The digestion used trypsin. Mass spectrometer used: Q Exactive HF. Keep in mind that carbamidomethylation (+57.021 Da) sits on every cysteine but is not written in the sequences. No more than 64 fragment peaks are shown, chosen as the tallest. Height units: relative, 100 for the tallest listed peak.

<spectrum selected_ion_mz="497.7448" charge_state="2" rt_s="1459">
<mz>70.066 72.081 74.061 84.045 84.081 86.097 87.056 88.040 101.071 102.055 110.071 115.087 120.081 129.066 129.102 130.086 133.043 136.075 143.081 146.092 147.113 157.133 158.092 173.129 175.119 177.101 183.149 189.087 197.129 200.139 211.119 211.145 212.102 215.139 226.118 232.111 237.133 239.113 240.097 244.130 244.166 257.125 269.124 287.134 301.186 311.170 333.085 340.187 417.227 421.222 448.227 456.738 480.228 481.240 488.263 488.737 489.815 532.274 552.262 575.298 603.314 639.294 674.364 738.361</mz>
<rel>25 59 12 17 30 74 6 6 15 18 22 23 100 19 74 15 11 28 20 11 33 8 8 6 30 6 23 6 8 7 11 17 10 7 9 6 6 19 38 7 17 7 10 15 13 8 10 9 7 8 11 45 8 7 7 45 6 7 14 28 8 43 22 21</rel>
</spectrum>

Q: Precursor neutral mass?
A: From (m/z − 1.00728) × 2 we get 993.475 Da.

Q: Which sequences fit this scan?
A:
1. QQVSMM(+15.99)VR 0.95

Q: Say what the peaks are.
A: 72.081 [imm(V)], 84.045 [imm(Q-17)], 101.071 [a1], 158.092 [y1-17], 175.119 [y1], 239.113 [b2-18], 240.097 [b2-17], 257.125 [b2], 421.222 [y3], 488.263 [y4-64], 488.737 [prec-18(2+)], 552.262 [y4], 575.298 [y5-64], 639.294 [y5], 674.364 [y6-64], 738.361 [y6]

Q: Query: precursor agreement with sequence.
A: The calculated m/z comes out at 497.7441, for an error of +1.5 ppm.

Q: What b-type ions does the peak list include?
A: b2.

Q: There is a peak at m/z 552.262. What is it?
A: It is y4 at m/z 552.262: the last 4 residues (MMVR), charge 1+.

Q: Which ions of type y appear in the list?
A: y1, y3, y4, y5 and y6.